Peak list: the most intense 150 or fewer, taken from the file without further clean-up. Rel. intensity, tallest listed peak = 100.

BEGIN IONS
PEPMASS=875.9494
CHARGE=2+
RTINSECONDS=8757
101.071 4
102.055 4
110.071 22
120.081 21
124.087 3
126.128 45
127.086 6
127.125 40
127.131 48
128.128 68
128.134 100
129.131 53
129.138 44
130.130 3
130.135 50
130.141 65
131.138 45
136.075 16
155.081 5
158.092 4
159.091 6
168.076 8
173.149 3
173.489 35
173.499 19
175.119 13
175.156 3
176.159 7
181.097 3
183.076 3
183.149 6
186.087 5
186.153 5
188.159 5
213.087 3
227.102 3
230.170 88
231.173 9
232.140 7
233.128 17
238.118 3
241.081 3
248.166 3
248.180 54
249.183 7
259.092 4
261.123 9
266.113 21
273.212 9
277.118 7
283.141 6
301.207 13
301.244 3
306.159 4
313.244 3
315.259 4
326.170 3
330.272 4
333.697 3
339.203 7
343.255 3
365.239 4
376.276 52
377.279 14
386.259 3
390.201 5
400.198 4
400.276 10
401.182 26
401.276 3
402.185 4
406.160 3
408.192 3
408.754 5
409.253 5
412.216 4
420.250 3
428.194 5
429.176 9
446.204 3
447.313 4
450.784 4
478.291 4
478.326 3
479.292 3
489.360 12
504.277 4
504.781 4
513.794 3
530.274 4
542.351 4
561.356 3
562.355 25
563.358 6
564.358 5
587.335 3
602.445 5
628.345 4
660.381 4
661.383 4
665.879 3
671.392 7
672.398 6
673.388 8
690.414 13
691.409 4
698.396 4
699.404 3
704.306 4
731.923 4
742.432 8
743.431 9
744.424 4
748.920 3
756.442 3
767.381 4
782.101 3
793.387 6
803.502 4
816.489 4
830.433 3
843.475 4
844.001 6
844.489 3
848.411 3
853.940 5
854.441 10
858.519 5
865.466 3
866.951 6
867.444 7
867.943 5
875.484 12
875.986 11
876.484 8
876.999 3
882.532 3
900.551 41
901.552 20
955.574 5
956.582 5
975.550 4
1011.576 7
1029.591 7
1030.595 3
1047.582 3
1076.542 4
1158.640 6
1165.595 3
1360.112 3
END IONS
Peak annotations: 128.134 reporter; 230.170 intact tag; 128.128 reporter; 130.141 reporter; 129.131 reporter; 376.276 y_1; 130.135 reporter; 127.131 reporter; 126.128 reporter; 131.138 reporter; 129.138 reporter; 900.551 y_5; 127.125 reporter; 562.355 y_2; 120.081 imm. F; 266.113 b_3-NH3; 901.552 y_5 isotope; 136.075 imm. Y; 377.279 y_1 isotope; 690.414 y_3; 429.176 b_4-NH3; 231.173 intact tag isotope; 168.076 b_2-H2O; 673.388 y_3-NH3; 1029.591 y_6; 1011.576 y_6-H2O; 867.444 parent-NH3++; 339.203 internal-PLQ; 1158.640 y_7; 563.358 y_2 isotope; 283.141 b_3; 159.091 imm. W; 866.951 parent-H2O++; 186.087 b_2; 428.194 b_4-H2O; 867.943 parent-NH3++ isotope; 803.502 y_4; 101.071 a_1; 704.306 b_6-H2O; 158.092 a_2; 102.055 imm. E; 408.192 internal-PYF; 130.130 reporter; 406.160 internal-FEE; 1030.595 y_6 isotope; 446.204 b_4
Peptide: QGPYFEEPLQWK[TMT6plex], probability 0.99
PTMs: a TMT 6/10/11-plex tag on K12; Elemental formula: C81[13C]4H120N17[15N]O22; Monoisotopic mass: 1749.8929 Da; Bonds covered: 10 of 11; Protein: Myomesin-3 (MYOM3, A0A4X1VZ22); Residues: 1278-1289; Protein's organism: Sus scrofa

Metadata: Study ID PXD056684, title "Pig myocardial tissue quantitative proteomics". The specimen is from Sus scrofa domesticus. Sample details: strain: Large White; material: myocardial tissue. Enzymatic digestion was performed using trypsin. The spectra come from Orbitrap Fusion, and fragmentation was by HCD.